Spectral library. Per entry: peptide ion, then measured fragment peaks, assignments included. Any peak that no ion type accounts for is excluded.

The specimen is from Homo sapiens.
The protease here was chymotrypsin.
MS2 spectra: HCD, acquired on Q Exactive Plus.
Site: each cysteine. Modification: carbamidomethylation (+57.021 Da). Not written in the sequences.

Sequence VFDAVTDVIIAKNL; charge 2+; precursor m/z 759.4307
120.081 100 immonium F
143.118 12 AV-CO internal
171.113 15 AV internal
200.139 45 AK internal
219.149 94 a2
229.118 15 y2-NH3
246.146 19 y2
247.144 40 b2
263.102 12 FD internal
316.150 15 VTD internal
334.139 31 FDA internal
362.171 90 b3
374.240 41 y3
405.215 19 a4
429.234 21 TDVI internal
433.207 63 b4
445.276 47 y4
532.274 13 b5
558.358 27 y5
671.441 15 y6
748.346 20 b7
986.589 33 y9
1271.726 30 y12
Estimated probability: 99%

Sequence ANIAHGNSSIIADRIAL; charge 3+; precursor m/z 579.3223
110.071 10 immonium H
132.102 39 y1
186.087 12 b2
199.180 8 II-CO internal
227.175 6 II internal
472.324 11 y4
507.267 8 b5
587.351 28 y5
640.380 7 y6-H2O
658.387 100 y6
710.865 9 b14(2+)
747.359 6 b8-H2O
765.365 7 b8
771.471 73 y7
834.383 33 b9-H2O
852.392 21 b9
884.556 11 y8
947.466 19 b10-H2O
965.478 17 b10
Estimated probability: 90%

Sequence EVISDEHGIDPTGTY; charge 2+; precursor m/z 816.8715
110.071 15 immonium H
131.081 12 TG-CO internal
136.075 38 immonium Y
159.076 27 TG internal
171.113 17 GI internal
182.081 79 y1
199.108 14 PT internal
201.123 100 a2
211.107 21 b2-H2O
229.118 89 b2
265.117 10 y2-H2O
283.129 44 y2
322.139 36 y3-H2O
357.176 16 PTGT internal
520.240 23 y5-H2O
538.250 50 y5
810.365 10 b7
849.371 13 b8-H2O
867.382 46 b8
962.458 16 b9-H2O
980.465 24 b9
1077.483 51 b10-H2O
1095.492 79 b10
1273.528 11 y12-H2O
1275.585 14 b12-H2O
1291.546 22 y12
1350.616 11 b13
1404.630 15 y13
Estimated probability: 99%

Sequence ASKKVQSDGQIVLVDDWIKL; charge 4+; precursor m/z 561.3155
132.102 11 y1
159.091 37 immonium W
185.164 21 IV-CO internal
186.087 9 GQ internal
213.159 12 IV internal
242.186 10 y2-H2O
260.196 45 y2
302.113 10 DW internal
330.128 9 VDD internal
373.280 12 y3
388.145 7 QSDG internal
417.140 26 DDW internal
443.211 8 LVDD internal
506.264 15 b10-H2O(2+)
506.760 23 b10-NH3(2+)
514.335 7 b5
515.269 100 b10(2+)
516.206 14 VDDW internal
530.223 14 DDWI internal
563.300 18 b11-NH3(2+)
571.810 68 b11(2+)
621.345 29 b12(2+)
642.396 8 b6
657.354 8 y5-NH3
674.388 13 y5
789.412 31 y6
888.480 30 y7
1001.565 36 y8
1029.530 23 b10
Estimated probability: 99%

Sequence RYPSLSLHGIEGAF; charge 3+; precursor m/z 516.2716
110.071 27 immonium H
120.081 100 immonium F
143.118 5 GI-CO internal
166.086 72 y1
171.112 3 GI internal
195.087 4 HG internal
237.122 4 y2
303.145 5 b2-NH3
477.761 19 b8(2+)
497.266 3 b9-H2O(2+)
506.271 80 b9(2+)
562.814 15 b10(2+)
617.341 2 b5
618.334 2 b11-H2O(2+)
627.336 15 b11(2+)
646.836 4 b12-H2O(2+)
655.846 40 b12(2+)
691.363 8 b13(2+)
704.370 2 b6
789.458 7 a7
817.456 19 b7
954.516 6 b8
1011.527 3 b9
Estimated probability: 98%